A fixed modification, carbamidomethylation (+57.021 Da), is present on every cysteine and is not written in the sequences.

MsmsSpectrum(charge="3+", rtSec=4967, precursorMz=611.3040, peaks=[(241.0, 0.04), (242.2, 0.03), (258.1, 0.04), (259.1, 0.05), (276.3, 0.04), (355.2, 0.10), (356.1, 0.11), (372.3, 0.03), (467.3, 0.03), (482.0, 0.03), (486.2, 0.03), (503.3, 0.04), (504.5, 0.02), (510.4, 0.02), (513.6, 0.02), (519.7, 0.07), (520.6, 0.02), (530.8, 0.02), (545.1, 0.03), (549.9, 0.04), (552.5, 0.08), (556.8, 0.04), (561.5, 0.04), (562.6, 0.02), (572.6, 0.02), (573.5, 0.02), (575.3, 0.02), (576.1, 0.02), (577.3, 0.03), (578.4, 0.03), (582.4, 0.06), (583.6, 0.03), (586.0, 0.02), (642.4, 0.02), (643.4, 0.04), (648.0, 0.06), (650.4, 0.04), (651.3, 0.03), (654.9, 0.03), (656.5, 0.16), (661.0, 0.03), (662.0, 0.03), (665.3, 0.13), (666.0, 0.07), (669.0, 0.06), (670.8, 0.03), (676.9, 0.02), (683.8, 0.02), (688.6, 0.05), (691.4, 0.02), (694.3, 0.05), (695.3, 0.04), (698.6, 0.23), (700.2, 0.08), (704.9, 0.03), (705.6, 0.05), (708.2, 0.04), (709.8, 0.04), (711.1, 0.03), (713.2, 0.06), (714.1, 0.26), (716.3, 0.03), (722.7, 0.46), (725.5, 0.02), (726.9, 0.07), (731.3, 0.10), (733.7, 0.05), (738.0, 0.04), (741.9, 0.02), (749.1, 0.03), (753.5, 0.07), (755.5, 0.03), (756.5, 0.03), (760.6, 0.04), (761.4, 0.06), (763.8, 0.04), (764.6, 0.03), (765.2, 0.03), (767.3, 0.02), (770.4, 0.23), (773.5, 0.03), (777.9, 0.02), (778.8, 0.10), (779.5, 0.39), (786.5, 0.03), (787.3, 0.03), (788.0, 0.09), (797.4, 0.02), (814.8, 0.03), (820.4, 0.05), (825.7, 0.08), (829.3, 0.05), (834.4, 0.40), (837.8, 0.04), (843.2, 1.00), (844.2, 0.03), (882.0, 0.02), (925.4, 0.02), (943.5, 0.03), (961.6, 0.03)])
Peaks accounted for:
ion	m/z
y(4)	503.3
y(13) 2+	788.0
b(9)	943.5
b(10) 2+	552.5
b(12) 2+	665.3
b(13) 2+	722.7
b(15) 2+	843.2
b(12)-H2O 2+	656.5
b(14) 2+ or y(13)-H2O 2+	778.8
b(15)-H2O 2+ or b(15)-NH3 2+	834.4
Ranked matches:
1) GTVGDQTRQCLLNLQE (very strong)
Chemical formula: C74H126N24O28S
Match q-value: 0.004
Protein match: Protein mmf1, mitochondrial (mmf1, O43003)
Position in protein: 79-94
Order not fixed by the main ion series: G1-V3, G4-Q9, L14-Q15

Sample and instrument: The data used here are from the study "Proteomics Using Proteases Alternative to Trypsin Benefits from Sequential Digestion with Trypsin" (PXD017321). Species: Schizosaccharomyces pombe OY26. Recorded for this sample: strain: oy26; material: whole cell lysate; extract: in-gel digest with GluC. Proteins were digested with Glu-C. MS2 spectra: CID, acquired on LTQ Orbitrap Elite. Expect fragment mass errors of up to 0.5 m/z.